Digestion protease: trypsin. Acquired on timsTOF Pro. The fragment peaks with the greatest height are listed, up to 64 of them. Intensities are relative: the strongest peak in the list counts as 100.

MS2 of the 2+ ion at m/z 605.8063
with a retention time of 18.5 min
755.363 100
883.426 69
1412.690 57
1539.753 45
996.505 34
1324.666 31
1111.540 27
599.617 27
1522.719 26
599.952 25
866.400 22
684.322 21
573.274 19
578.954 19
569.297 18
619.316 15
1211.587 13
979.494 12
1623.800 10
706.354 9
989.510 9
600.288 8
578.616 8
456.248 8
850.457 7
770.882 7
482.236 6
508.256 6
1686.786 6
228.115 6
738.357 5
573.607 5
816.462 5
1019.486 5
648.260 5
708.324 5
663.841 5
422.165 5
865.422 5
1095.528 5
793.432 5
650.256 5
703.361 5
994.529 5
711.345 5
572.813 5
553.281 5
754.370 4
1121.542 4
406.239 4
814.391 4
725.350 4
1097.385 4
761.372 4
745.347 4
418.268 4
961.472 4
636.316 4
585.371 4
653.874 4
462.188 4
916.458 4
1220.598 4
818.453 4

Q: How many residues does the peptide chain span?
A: 11 residues.

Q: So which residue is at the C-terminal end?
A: Lysine, written K.

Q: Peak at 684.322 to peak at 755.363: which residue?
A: The step is 71.041; alanine (A) has residue mass 71.037 and matches it.

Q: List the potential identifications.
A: VDLQADYSTAK
Confidence: confident, 99%

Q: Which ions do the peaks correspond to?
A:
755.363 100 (y7)
883.426 69 (y8)
1412.690 57 (n/a)
1539.753 45 (n/a)
996.505 34 (y9)
1324.666 31 (n/a)
1111.540 27 (y10)
599.617 27 (n/a)
1522.719 26 (n/a)
599.952 25 (n/a)
866.400 22 (y8-NH3)
684.322 21 (y6)
573.274 19 (n/a)
578.954 19 (n/a)
569.297 18 (y5)
619.316 15 (n/a)
1211.587 13 (n/a)
979.494 12 (n/a)
1623.800 10 (n/a)
706.354 9 (n/a)
989.510 9 (n/a)
600.288 8 (n/a)
578.616 8 (n/a)
456.248 8 (b4)
850.457 7 (n/a)
770.882 7 (n/a)
482.236 6 (n/a)
508.256 6 (n/a)
1686.786 6 (n/a)
228.115 6 (n/a)
738.357 5 (n/a)
573.607 5 (n/a)
816.462 5 (n/a)
1019.486 5 (n/a)
648.260 5 (n/a)
708.324 5 (n/a)
663.841 5 (n/a)
422.165 5 (n/a)
865.422 5 (n/a)
1095.528 5 (n/a)
793.432 5 (n/a)
650.256 5 (n/a)
703.361 5 (n/a)
994.529 5 (n/a)
711.345 5 (n/a)
572.813 5 (n/a)
553.281 5 (n/a)
754.370 4 (n/a)
1121.542 4 (n/a)
406.239 4 (n/a)
814.391 4 (n/a)
725.350 4 (n/a)
1097.385 4 (n/a)
761.372 4 (n/a)
745.347 4 (n/a)
418.268 4 (n/a)
961.472 4 (n/a)
636.316 4 (n/a)
585.371 4 (n/a)
653.874 4 (n/a)
462.188 4 (n/a)
916.458 4 (n/a)
1220.598 4 (n/a)
818.453 4 (n/a)

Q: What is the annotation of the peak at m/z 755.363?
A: Peak at m/z 755.363, assigned y7: the last 7 residues (ADYSTAK), charge 1+.

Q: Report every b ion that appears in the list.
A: b4.